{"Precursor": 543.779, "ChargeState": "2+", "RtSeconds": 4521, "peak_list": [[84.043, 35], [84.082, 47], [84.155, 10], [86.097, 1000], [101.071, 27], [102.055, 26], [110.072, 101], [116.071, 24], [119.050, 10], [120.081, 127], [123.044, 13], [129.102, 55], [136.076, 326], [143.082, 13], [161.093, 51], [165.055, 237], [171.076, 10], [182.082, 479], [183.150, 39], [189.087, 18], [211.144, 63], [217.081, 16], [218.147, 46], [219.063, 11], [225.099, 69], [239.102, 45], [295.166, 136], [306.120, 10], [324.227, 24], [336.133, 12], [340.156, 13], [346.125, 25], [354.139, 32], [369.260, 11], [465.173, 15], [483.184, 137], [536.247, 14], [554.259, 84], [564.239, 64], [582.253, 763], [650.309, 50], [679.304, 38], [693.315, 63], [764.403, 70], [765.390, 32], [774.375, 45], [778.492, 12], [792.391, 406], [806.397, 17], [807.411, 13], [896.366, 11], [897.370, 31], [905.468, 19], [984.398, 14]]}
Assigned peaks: 182.082: y1 +Y; 295.166: y2 +L; 225.099: b2 +HS; 354.139: b3 +E; 483.184: b4 +E; 582.253: b5 +V; 679.304: b6 +P; 340.156: b6^2+; 792.391: b7 +L; 905.468: b8 +L; 336.133: b3-18; 465.173: b4-18; 564.239: b5-18; 774.375: b7-18; 554.259: a5; 183.150: int(PL-28); 189.087: int(SE-28); 211.144: int(PL); 217.081: int(SE); 324.227: int(PLL); 346.125: int(SEE); 84.043: Imm-E-18; 86.097: Imm-L/I; 102.055: Imm-E; 110.072: Imm-H; 136.076: Imm-Y
Assignment: HSEEVPLLY (99%)
Modified residues: none
Formula: C50H75N11O16
Bond coverage: 7 of 8
Protein: Beta-1,3-galactosyltransferase 4 (B3GALT4, O96024)
Measured neutral mass: 1085.543 Da
Order not fixed by the main ion series: H1-S2

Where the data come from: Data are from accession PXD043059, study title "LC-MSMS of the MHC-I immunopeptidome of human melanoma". Biological source: Homo sapiens. Sample conditions: extract: MHC class I immunoprecipitated peptides. No protease was used to prepare these peptides. Mass spectrometer: orbitrap.